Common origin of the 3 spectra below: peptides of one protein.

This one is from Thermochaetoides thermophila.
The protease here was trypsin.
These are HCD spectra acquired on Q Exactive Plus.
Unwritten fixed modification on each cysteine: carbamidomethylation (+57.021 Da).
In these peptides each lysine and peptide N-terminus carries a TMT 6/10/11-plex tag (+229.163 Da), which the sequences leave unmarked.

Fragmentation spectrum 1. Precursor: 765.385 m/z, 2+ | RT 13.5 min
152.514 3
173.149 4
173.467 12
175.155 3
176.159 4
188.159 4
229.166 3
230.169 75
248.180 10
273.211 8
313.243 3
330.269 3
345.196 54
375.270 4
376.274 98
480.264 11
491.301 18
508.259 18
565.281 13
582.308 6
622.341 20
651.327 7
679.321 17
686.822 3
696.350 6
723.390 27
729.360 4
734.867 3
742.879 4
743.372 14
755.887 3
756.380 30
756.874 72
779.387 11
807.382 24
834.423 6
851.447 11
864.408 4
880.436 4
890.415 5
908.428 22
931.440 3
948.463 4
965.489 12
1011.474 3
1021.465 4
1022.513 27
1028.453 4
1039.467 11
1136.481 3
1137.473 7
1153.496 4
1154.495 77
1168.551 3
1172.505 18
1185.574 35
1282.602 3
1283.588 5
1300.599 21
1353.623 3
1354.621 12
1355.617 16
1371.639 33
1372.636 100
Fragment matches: y1 (376.274), y2 (491.301), y3 (622.341), y4 (723.390), y5 (851.447), y6 (965.489), y7 (1022.513), y8 (1185.574), b1 (345.196), b2 (508.259), b3 (565.281), b4 (679.321), b5 (807.382), b6 (908.428), b7 (1039.467), b8 (1154.495), y5-NH3 (834.423), y6-NH3 (948.463), y8-NH3 (1168.551), b6-H2O (890.415), b7-H2O (1021.465), b8-H2O (1136.481), b8-NH3 (1137.473), a2 (480.264), a4 (651.327), a5 (779.387), a6 (880.436), a7 (1011.474), p-H2O++ (756.380), p-NH3++ (756.874), tag ion (230.169)
Proposed peptide: DYGNQTMDK
Match probability: 99%
Next best: none close

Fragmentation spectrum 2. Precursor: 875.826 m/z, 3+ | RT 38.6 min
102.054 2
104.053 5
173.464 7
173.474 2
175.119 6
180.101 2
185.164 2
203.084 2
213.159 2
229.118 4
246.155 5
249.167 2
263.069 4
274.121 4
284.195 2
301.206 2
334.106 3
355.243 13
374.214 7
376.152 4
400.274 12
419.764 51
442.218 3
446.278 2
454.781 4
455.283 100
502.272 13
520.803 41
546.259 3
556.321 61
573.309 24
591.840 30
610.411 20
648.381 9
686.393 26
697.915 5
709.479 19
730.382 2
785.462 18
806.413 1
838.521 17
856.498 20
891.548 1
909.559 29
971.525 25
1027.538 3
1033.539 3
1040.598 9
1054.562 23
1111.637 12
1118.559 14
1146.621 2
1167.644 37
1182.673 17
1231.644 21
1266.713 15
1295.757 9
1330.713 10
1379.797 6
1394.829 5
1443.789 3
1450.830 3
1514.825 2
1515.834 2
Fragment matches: y1 (175.119), y2 (246.155), y3 (374.214), y4 (502.272), y5 (573.309), y6 (686.393), y7 (785.462), y8 (856.498), y9 (971.525), y10 (1118.559), y11 (1231.644), y12 (1330.713), y13 (1443.789), y14 (1514.825), b1 (301.206), b2 (400.274), b4 (610.411), b5 (709.479), b6 (838.521), b7 (909.559), b8 (1040.598), b9 (1111.637), b10 (1182.673), b11 (1295.757), b12 (1394.829), y10-CH4SO (1054.562), y11-CH4SO (1167.644), y12-CH4SO (1266.713), y13-CH4SO (1379.797), y14-CH4SO (1450.830), b7-H2O (891.548), int. IV-CO (185.164), int. AM (203.084), int. IV (213.159), int. VE (229.118), int. M(ox)D (263.069), int. AMA (274.121), int. ALV (284.195), int. M(ox)DA (334.106), int. IM(ox)D (376.152), E immonium (102.054), M immonium (104.053), y14 13C (1515.834)
Proposed peptide: AVPIVEAMAALVIM(ox)DAVLAQQAR
Match probability: 99%
Next best: none close

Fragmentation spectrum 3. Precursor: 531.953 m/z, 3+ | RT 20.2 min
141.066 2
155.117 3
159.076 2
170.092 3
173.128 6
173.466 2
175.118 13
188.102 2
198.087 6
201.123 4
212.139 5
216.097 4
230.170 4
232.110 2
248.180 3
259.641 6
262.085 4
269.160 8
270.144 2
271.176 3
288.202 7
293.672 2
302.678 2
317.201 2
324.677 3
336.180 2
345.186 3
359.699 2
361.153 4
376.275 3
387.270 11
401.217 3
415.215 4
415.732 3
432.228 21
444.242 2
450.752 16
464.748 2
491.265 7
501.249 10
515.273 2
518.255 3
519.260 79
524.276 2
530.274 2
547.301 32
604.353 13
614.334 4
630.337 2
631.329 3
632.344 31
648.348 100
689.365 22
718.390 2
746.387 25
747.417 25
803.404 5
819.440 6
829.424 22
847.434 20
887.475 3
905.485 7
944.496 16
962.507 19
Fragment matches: y1 (175.118), y2 (288.202), y3 (387.270), y4 (547.301), y5 (648.348), y5++ (324.677), y6 (747.417), y8 (905.485), y9 (962.507), b1 (317.201), b2 (432.228), b3 (519.260), b4 (632.344), b5 (689.365), b6 (746.387), b7 (847.434), y2-NH3 (271.176), y4-NH3 (530.274), y5-H2O (630.337), y7-H2O++ (415.732), y8-H2O (887.475), y8-H2O++ (444.242), y9-H2O (944.496), b3-H2O (501.249), b4-H2O (614.334), b7-H2O (829.424), a3 (491.265), a4 (604.353), a6 (718.390), a7 (819.440), int. GT-H2O (141.066), int. GT (159.076), int. SI-CO (173.128), int. GGT-H2O (198.087), int. SI (201.123), int. GGT (216.097), int. TC (262.085), int. VTC (361.153), tag ion (230.170)
Proposed peptide: SDSIGGTVTCVIR
Match probability: 99%
Next best: none close

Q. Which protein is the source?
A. Chorismate synthase (CTHT_0015480, G0S202, Chaetomium thermophilum).

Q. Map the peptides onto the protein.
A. DYGNQTMDK (92-100), SDSIGGTVTCVIR (221-233), AVPIVEAMAALVIMDAVLAQQAR (373-395).

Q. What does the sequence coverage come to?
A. 11% (45 of 427 residues).